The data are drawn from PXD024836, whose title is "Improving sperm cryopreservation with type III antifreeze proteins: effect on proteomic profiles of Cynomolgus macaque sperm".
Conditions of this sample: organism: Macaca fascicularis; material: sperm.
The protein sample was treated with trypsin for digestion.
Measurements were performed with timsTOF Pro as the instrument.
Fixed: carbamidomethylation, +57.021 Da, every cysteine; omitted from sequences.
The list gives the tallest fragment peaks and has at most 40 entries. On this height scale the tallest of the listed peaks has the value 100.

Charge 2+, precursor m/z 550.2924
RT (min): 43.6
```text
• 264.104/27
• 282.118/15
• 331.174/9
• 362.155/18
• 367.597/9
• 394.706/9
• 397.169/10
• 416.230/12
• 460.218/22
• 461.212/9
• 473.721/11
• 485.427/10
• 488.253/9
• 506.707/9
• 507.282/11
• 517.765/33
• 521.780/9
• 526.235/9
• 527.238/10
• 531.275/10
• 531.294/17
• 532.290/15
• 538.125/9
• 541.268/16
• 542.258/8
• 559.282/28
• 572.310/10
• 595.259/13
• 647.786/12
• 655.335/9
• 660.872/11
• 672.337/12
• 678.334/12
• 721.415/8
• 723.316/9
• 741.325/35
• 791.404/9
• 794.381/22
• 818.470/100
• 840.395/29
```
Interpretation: GSHPFSQVLK - 99%
PTMs: none
Precursor mass error: -10.9 ppm
Matched intensity: 50%
Bond coverage: 6 of 9
Observed mass: 1098.570 Da
Termini: one end was not made by the enzyme
Order taken from the database: S2-H3, S6-Q7, L9-K10
Fragment ions: 264.104 b3-H2O+; 282.118 b3+; 362.155 b7-H2O++; 460.218 internal PFSQ; 521.780 y9++; 526.235 b5+; 559.282 internal PFSQV; 595.259 b6-H2O+; 721.415 y6+; 723.316 b7-H2O+; 741.325 b7+; 818.470 y7+; 840.395 b8+